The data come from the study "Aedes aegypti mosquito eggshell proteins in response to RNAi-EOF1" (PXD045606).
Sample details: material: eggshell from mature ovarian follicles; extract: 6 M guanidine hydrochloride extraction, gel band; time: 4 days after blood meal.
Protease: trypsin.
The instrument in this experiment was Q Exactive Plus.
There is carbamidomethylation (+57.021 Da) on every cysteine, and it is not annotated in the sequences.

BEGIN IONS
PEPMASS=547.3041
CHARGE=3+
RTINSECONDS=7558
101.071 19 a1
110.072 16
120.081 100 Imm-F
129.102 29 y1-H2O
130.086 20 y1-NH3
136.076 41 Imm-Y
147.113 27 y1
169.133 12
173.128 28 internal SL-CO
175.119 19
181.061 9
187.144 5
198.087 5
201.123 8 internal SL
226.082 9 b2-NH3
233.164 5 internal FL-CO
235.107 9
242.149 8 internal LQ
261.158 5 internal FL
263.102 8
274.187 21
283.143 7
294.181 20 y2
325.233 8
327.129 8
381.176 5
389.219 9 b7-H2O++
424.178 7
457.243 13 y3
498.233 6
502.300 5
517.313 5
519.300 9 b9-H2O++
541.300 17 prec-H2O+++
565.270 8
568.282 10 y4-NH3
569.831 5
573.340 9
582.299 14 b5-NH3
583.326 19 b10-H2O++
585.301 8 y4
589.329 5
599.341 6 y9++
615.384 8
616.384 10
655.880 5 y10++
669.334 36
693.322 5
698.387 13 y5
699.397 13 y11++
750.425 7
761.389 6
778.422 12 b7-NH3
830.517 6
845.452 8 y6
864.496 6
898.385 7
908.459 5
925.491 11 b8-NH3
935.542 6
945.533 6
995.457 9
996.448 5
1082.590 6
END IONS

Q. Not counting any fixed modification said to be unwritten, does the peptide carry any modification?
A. No modifications to list.

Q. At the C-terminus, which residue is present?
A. K, lysine.

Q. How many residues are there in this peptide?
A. The peptide is 13 residues long.

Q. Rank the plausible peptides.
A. QNSLRPVFLQYFK
How sure: confident